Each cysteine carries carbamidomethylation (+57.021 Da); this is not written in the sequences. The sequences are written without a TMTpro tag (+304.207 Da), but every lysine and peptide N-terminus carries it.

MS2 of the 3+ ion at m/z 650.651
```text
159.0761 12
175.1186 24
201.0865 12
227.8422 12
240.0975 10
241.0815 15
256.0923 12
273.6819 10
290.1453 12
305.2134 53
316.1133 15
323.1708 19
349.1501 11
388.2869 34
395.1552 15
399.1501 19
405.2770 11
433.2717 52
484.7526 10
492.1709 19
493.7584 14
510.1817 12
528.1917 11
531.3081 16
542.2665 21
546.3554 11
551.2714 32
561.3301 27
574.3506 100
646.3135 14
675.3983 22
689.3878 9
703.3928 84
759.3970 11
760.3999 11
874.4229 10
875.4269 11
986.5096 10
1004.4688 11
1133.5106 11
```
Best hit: QQQEEEDLNLEDR (99%)
Modified residues: only the fixed ones
Molecular formula: C73[13C]7H129N21[15N]2O33
Monoisotopic mass: 1948.9299 Da
Intensity explained: 28%
Bond coverage: 8 of 12
Protein match: G patch domain-containing protein 4 (GPATCH4, Q5T3I0)
Protein positions: 340-352
Protein's organism: Homo sapiens
Precursor neutral mass: 1948.931 Da
Residues the ladder does not order: N9-E11
Fragment matches: 175.1186 = y(1); 290.1453 = y(2); 305.2134 = whole tag; 405.2770 = a(1); 433.2717 = b(1); 561.3301 = b(2); 646.3135 = y(5); 689.3878 = b(3); 759.3970 = y(6); 874.4229 = y(7); 875.4269 = y(7) isotope

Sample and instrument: The origin of the sample is Homo sapiens. Recorded for this sample: method: TMTpro 18-plex, Orbitrap HCD MS2. Digestion of the proteins employed trypsin. Fragmentation mode: HCD.